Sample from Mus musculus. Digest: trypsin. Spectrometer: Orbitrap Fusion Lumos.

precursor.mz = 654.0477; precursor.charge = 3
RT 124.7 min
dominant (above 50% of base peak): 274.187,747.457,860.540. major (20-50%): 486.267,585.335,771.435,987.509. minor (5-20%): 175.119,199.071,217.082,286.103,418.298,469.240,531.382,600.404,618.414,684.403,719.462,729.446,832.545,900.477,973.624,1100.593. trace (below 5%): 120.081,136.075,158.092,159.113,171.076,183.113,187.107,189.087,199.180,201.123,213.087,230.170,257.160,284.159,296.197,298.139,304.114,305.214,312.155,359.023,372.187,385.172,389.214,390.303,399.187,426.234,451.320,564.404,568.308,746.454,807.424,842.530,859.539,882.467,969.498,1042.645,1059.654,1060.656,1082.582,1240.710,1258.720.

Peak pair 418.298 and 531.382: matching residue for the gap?
The spacing comes out at 113.084. That corresponds to leucine or isoleucine (L/I), residue mass 113.084.

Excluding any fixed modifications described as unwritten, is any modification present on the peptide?
Yes, the peptide is modified: a TMTpro tag on the N-terminus.

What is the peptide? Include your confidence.
#1 [TMTpro]-LISEILSESVVPDVR, 99%

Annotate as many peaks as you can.
158.092 y1-NH3
159.113 SV-CO internal
175.119 y1
183.113 IS-H2O internal
187.107 SV internal
189.087 SE-CO internal
199.071 SE-H2O internal
201.123 IS internal
213.087 PD internal
217.082 SE internal
257.160 y2-NH3
274.187 y2
286.103 SES-H2O internal
296.197 VVP internal
304.114 SES internal
305.214 tag ion
312.155 VPD internal
372.187 y3-NH3
389.214 y3
390.303 a1
418.298 b1
469.240 y4-NH3
486.267 y4
531.382 b2
568.308 y5-NH3
585.335 y5
600.404 b3-H2O
618.414 b3
684.403 y6
719.462 a4
729.446 b4-H2O
747.457 b4
771.435 y7
832.545 a5
842.530 b5-H2O
860.540 b5
882.467 y8-H2O
900.477 y8
969.498 y9-H2O
973.624 b6
987.509 y9
1042.645 b7-H2O
1060.656 b7
1082.582 y10-H2O
1100.593 y10
1258.720 b9-H2O

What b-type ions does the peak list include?
b1, b2, b3, b4, b5, b6 and b7.